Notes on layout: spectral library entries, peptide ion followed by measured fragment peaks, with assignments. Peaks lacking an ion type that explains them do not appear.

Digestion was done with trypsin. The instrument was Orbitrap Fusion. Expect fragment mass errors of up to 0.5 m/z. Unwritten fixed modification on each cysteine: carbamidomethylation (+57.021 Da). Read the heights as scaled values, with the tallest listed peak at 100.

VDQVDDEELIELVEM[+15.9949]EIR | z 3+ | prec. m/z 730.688
[
288.3 <17> y2
417.4 <17> y3
564.4 <38> y4
643.3 <29> b11^2
693.4 <100> y5
694.4 <34> y5+i
695.7 <43> y11^2
699.9 <49> b12^2
792.5 <54> y6
793.5 <13> y6+i
905.6 <21> y7
930.5 <16> b8
952.0 <21> b16^2
1008.6 <23> b17^2
1034.7 <16> y8
1043.6 <28> b9
1044.6 <19> b9+i
1156.7 <40> b10
1157.7 <19> b10+i
1285.8 <58> b11
1286.7 <34> b11+i
1398.9 <14> b12
]
Reliability: 0.99